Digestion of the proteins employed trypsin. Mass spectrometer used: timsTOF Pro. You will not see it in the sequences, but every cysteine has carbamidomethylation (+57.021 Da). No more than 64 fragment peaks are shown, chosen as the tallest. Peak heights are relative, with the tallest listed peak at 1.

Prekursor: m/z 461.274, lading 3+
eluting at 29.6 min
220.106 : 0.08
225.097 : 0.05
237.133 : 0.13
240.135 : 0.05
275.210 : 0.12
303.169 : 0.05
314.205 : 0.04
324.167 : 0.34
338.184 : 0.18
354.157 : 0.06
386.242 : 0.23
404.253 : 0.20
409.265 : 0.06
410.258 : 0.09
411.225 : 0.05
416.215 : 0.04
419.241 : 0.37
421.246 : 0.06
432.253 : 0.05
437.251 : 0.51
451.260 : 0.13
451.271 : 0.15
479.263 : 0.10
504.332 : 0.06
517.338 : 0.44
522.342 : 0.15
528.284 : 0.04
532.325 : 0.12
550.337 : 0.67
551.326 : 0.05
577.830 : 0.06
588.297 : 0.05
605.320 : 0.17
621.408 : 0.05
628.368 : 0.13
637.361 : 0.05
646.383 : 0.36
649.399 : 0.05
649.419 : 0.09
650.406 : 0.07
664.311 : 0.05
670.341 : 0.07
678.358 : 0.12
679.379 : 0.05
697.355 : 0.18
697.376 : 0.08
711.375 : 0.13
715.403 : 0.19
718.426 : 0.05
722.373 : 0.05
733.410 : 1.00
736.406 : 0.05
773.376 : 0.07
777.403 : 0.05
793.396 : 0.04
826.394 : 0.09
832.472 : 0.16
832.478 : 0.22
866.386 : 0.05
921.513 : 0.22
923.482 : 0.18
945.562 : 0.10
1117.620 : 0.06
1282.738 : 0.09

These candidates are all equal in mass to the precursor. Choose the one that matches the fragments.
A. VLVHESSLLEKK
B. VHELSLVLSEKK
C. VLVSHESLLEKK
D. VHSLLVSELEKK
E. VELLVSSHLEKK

D, namely VHSLLVSELEKK.

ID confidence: 99%
Explained peaks: 733.41 [y6], 550.34 [b5], 437.25 [b4], 517.34 [y4], 419.24 [b4-H2O], 646.38 [y5], 324.17 [b3], 386.24 [y3-H2O], 832.48 [y7], 404.25 [y3], 715.40 [y6-H2O], 338.18 [internal HSL], 522.34 [a5], 237.13 [b2], 628.37 [y5-H2O], 275.21 [y2], 532.33 [b5-H2O], 945.56 [y8], 1282.74 [y11], 649.40 [b6], 718.43 [b7-H2O], 225.10 [internal HS], 621.41 [a6], 314.21 [internal SLL]